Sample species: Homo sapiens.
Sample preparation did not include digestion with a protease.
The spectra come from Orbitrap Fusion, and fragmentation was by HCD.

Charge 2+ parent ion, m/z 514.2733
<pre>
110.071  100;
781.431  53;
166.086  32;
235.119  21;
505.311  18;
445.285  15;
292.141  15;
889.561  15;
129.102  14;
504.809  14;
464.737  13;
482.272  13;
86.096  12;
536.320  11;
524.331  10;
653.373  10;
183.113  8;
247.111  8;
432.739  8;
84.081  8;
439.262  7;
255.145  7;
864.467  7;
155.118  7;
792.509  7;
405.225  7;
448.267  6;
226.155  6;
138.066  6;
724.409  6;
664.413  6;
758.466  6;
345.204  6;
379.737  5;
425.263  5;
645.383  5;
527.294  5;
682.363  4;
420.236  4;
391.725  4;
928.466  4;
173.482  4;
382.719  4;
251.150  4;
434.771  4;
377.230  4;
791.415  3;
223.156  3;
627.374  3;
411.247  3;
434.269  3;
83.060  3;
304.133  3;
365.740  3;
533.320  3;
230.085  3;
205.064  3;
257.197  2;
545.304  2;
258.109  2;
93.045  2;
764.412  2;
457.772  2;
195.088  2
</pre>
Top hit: VM(+15.99)GAEIRHV
Probability correct: 0.60
Could also be: VM(+15.99)GAELRHV - 0.40
Leucine and isoleucine cannot be told apart here.
Observed mass: 1026.532 Da
Identified fragments (best match):
110.071 imm(H)
781.431 y7
464.737 y8^2
482.272 prec-64^2
86.096 imm(L/I)
524.331 y4
653.373 y5
183.113 b2-64
247.111 b2
432.739 y8-64^2
255.145 y2
864.467 y8-64
724.409 y6
928.466 y8
411.247 y3
304.133 b3
258.109 internal GAE
764.412 y7-17
Looks chimeric with: HPKKPGHIL [z=2] - b2 235.119, y5 536.320, b6 645.383, y6 664.413, y7 792.509, y8 889.561